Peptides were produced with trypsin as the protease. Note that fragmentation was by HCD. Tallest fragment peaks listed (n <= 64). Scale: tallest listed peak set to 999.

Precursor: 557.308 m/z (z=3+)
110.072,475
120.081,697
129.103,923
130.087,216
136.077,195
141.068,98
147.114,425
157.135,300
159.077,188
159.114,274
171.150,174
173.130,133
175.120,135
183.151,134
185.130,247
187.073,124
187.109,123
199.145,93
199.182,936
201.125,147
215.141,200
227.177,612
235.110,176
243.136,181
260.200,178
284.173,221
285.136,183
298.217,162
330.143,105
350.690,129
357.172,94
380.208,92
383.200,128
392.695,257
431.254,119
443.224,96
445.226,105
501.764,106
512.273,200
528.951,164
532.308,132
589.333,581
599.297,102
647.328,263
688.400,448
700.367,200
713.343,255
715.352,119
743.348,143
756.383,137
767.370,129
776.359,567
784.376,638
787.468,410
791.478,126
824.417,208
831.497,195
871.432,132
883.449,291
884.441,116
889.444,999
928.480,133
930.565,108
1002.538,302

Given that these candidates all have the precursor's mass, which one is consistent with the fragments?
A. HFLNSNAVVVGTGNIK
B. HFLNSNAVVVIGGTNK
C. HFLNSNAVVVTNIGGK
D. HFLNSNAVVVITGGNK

A, which is HFLNSNAVVVGTGNIK. Count of matched b and y ions: 14 for A, 11 for B, 11 for C and 11 for D.

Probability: 99%
Matched peaks: {"129.103": "y1-H2O", "120.081": "immonium F", "784.376": "b7", "589.333": "y6", "110.072": "immonium H", "688.400": "y7", "147.114": "y1", "787.468": "y8", "883.449": "b8", "392.695": "b7²⁺", "713.343": "b6", "130.087": "y1-NH3", "285.136": "b2", "260.200": "y2", "298.217": "internal VVV", "756.383": "a7", "532.308": "y5", "431.254": "y4", "330.143": "internal GTGN", "599.297": "b5", "357.172": "b6²⁺", "380.208": "b3-H2O"}